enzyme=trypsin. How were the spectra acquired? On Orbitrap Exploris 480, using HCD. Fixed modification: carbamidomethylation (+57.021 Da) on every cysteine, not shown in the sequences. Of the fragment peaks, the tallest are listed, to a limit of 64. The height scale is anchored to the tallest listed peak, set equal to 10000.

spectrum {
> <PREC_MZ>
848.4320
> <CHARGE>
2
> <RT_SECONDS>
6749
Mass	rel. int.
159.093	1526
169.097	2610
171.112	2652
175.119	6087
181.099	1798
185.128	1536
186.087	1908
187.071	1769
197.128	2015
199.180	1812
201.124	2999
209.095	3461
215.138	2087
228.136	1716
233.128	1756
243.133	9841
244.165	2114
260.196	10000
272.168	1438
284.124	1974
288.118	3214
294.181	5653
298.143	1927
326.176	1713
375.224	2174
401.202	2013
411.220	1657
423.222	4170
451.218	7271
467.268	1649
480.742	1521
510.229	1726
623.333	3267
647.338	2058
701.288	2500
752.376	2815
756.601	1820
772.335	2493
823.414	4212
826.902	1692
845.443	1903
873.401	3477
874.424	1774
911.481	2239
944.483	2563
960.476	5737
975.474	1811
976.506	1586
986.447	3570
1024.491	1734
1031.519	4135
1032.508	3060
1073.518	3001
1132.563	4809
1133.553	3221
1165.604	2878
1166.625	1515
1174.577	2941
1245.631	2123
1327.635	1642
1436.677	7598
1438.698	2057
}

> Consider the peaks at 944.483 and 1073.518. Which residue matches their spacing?
The residue mass of glutamate (E) is 129.043, which matches the gap of 129.035.

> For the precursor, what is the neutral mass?
It comes to 1694.849 Da, via (m/z − 1.00728) × 2.

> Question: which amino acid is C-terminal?
Lysine, i.e. K.

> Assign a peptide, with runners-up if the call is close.
  [-17.0265]-QPLELTAHAETFDIK (very high, 99%)

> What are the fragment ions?
* 181.099 = a2
* 197.128 = internal-LT-H2O
* 209.095 = b2
* 215.138 = internal-LT
* 243.133 = internal-LE
* 260.196 = y2
* 294.181 = a3
* 375.224 = y3
* 423.222 = a4
* 451.218 = b4
* 480.742 = y8++
* 623.333 = y5
* 647.338 = b6-H2O
* 752.376 = y6
* 823.414 = y7
* 944.483 = b9
* 960.476 = y8
* 1031.519 = y9
* 1073.518 = b10
* 1132.563 = y10
* 1174.577 = b11
* 1245.631 = y11
* 1436.677 = b13